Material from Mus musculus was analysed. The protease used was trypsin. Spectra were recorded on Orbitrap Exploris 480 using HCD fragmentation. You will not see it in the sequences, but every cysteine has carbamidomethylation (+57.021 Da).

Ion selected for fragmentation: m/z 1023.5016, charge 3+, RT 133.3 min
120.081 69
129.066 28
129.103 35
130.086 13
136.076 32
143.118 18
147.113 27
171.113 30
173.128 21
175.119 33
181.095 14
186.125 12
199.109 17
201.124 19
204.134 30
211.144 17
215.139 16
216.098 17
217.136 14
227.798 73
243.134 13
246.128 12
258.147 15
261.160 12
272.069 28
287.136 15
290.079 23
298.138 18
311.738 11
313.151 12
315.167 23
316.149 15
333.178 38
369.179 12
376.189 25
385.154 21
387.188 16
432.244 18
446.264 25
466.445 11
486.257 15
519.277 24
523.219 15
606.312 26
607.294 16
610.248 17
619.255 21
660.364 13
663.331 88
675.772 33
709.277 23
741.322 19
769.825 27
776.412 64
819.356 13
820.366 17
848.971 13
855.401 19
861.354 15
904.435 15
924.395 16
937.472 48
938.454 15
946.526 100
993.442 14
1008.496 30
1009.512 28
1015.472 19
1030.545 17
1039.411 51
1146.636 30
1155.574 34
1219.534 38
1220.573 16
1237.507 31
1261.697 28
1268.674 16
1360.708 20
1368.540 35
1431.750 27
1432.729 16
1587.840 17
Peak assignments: 147.113 [y1+ +K]; 204.134 [y2+ +G]; 333.178 [y3+ +E]; 432.244 [y4+ +V]; 519.277 [y5+ +S]; 606.312 [y6+ +S]; 663.331 [y7+ +G]; 776.412 [y8+ +L]; 946.526 [y10+ +GI]; 1146.636 [y12+ +TV]; 1360.708 [y14+ +VD]; 1431.750 [y15+ +A]; 1587.840 [y17+ +GV]; 376.189 [b3+ +VFE]; 523.219 [b4+ +M[Oxidation]]; 709.277 [b6+ +AD]; 924.395 [b8+ +SQ]; 1039.411 [b9+ +D]; 1237.507 [b11+ +PT]; 1368.540 [b12+ +M]; 129.103 [y1-H2O+]; 130.086 [y1-NH3+]; 186.125 [y2-H2O+]; 315.167 [y3-H2O+]; 316.149 [y3-NH3+]; 143.118 [int IG-CO]; 171.113 [int IG]; 173.128 [int TV-CO]; 181.095 [int PT-H2O]; 199.109 [int PT]; 201.124 [int TV]; 216.098 [int SQ]; 258.147 [int TVG]; 387.188 [int AVDT]; 120.081 [imm(F)]
Proposed sequence: VFEM[Oxidation]ADSQDPTMIGVAVDTVGILGSSVEGK - 0.99
Modified residues: oxidation on M4; Formula: C131H214N32O48S2; Precursor error: +3.3 ppm; Intensity explained: 51%; Bonds covered: 20 of 29; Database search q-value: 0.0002; From protein: 26S proteasome non-ATPase regulatory subunit 5 (Psmd5, Q8BJY1); Protein positions: 300-329; Taxon: Mus musculus; Measured neutral mass: 3067.483 Da; Order not shown by the fragments: V1-E3, A5-D6, S7-Q8, P10-T11, G14-V15, V17-D18, T19-V20, G21-I22